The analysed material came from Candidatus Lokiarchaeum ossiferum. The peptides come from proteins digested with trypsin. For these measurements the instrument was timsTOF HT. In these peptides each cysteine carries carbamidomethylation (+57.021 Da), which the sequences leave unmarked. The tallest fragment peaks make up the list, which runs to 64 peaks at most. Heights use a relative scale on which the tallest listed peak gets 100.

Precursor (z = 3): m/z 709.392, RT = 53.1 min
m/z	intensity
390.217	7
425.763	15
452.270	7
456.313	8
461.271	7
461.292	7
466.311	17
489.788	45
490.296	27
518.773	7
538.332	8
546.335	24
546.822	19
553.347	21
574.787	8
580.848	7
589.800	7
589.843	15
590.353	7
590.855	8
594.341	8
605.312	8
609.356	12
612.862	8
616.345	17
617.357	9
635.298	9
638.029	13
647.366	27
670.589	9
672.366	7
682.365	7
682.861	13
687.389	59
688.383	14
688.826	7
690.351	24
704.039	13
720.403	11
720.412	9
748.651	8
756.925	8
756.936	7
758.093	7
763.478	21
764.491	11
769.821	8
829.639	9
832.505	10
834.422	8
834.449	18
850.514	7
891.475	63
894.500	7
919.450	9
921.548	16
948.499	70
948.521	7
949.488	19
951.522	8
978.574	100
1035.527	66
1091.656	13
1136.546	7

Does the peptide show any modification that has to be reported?
No.

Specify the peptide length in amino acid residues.
Length: 21 residues.

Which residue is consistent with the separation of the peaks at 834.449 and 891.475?
Delta = 57.026; match: glycine (G) (residue mass 57.021).

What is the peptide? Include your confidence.
RIPVSPLSAGLSGGFACPVIK (confidence 99%)

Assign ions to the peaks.
* 456.313 = y4
* 616.345 = y5
* 687.389 = y6
* 834.449 = y7
* 891.475 = y8
* 948.499 = y9
* 1035.527 = y10
* 682.365 = y14++
* 466.311 = b4
* 553.347 = b5
* 763.478 = b7
* 850.514 = b8
* 425.763 = b8++
* 921.548 = b9
* 461.271 = b9++
* 978.574 = b10
* 489.788 = b10++
* 1091.656 = b11
* 546.335 = b11++
* 589.843 = b12++
* 720.403 = b15++
* 832.505 = b8-H2O
* 452.270 = b9-H2O++
* 580.848 = b12-H2O++
* 609.356 = b13-H2O++

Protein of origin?
FAD-binding PCMH-type domain-containing protein (NEF87_004856, A0ABY6I174), residues 69 to 89.

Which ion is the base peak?
m/z 978.574 is identified as b10, representing the first 10 residues (RIPVSPLSAG), charge 1+.

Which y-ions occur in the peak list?
y4, y5, y6, y7, y8, y9, y10 and y14.

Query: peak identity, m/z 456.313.
m/z 456.313 corresponds to y4, i.e. the last 4 residues (PVIK), charge 1+.